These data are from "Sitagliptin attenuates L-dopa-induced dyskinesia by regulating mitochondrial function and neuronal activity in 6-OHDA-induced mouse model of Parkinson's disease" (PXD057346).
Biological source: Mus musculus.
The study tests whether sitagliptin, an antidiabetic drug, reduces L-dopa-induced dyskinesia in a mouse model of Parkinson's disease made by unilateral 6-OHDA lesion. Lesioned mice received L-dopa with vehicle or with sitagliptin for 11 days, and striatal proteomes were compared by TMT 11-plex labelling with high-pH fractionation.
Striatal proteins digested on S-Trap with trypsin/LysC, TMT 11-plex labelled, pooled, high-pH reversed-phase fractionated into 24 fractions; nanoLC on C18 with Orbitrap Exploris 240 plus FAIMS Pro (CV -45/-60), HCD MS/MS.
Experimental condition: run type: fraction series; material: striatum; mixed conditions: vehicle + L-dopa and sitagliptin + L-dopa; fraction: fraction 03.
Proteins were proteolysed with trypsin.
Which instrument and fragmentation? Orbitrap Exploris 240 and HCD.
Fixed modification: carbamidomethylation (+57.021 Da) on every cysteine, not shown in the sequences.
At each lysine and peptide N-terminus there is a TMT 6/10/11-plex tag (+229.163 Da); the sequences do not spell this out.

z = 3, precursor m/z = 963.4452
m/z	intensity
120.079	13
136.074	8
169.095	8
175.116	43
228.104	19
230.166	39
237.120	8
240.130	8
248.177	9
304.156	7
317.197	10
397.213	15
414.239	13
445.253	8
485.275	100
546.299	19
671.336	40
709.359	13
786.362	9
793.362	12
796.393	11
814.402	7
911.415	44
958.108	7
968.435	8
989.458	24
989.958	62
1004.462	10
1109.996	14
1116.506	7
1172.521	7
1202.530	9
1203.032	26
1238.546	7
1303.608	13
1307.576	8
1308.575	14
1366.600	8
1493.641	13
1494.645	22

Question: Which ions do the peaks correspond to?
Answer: 175.116 [y1+ +R], 414.239 [y4+ +PAA], 485.275 [y5+ +A], 671.336 [y7+ +AD], 786.362 [y8+ +D], 1004.462 [y10+ +FA], 1303.608 [y13+ +GLE], 989.458 [y20++], 317.197 [b1+ +S], 445.253 [b2+ +Q], 546.299 [b3+ +T], 709.359 [b4+ +Y], 796.393 [b5+ +S], 911.415 [b6+ +N(+0.98)], 968.435 [b7+ +G], 1172.521 [b9+ +FG], 793.362 [b13++], 1202.530 [b21++], 397.213 [y4-NH3+], 169.095 [AP internal], 240.130 [APA internal], 120.079 [imm F], 136.074 [imm Y], 230.166 [cleaved tag], 1203.032 [b21++ isotope]

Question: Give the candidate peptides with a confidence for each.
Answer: SQTYSN(+0.98)GFGAARDGLEFADADAPAAR (0.99)

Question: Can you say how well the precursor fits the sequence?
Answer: The computed m/z is 963.4598; the error is therefore -15.2 ppm.